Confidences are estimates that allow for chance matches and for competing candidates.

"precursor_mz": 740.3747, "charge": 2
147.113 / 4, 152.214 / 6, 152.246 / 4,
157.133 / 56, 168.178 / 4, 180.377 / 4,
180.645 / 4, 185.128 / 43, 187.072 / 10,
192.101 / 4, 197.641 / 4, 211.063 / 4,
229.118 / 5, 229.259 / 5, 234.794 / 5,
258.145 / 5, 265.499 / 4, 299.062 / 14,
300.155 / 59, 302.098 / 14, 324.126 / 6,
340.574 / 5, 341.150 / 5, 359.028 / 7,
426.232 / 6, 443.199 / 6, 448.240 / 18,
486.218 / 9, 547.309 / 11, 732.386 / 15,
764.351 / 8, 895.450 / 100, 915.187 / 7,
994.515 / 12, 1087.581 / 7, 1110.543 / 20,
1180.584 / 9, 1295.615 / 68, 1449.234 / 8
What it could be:
- ALDADVYNAVATEK: 90%
Elemental formula: C64H102N16O24
Calculated mass: 1478.7253 Da
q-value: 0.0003
Protein: RNA ligase 1 (Rlig1, Q8BHN7)
Taxon: Mus musculus
Matched peaks: {"y8+": 895.45, "y12+": 1295.62, "b3+": 300.16, "a2+": 157.13, "b2+": 185.13, "y4+": 448.24, "y7+": 732.39, "DAD internal": 302.10, "y9+": 994.52, "y5+": 547.31, "DA internal": 187.07, "b5+": 486.22, "y11+": 1180.58, "LD internal": 229.12, "y2-H2O+": 258.15, "y1+": 147.11}

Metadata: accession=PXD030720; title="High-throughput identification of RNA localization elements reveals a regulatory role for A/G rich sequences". Species: Mus musculus. Conditions of this sample: material: RNA pull-down eluate from differentiated neuronal cell lysate; extract: desthiobiotinylated RNA affinity purification. Protein digestion was performed with trypsin. The data come from Q Exactive HF. Where isotope peaks gave a fragment's charge, it was converted to its singly charged m/z.